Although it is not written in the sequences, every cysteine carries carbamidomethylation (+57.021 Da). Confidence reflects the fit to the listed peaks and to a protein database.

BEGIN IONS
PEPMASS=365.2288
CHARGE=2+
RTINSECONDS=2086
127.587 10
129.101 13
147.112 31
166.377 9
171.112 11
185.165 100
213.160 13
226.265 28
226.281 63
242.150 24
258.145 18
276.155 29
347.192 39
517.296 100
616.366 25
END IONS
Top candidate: LVGIAEK (50%) or LVGLAEK (50%)
Mass alone cannot separate the I and L versions.
Fragment ions (first sequence):
y1-H2O 129.101
y1 147.112
internal-GI 171.112
a2 185.165
b2 213.160
internal-GIA 242.150
y2-H2O 258.145
y2 276.155
y3 347.192
y5 517.296
y6 616.366

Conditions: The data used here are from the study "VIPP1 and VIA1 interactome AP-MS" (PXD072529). Species listed for the study: Synechocystis sp. PCC 6803 and Chlamydomonas reinhardtii. The sample: extract: co-immunoprecipitation eluate, in-gel trypsin digest. Proteins were proteolysed with trypsin. Fragmentation method: HCD.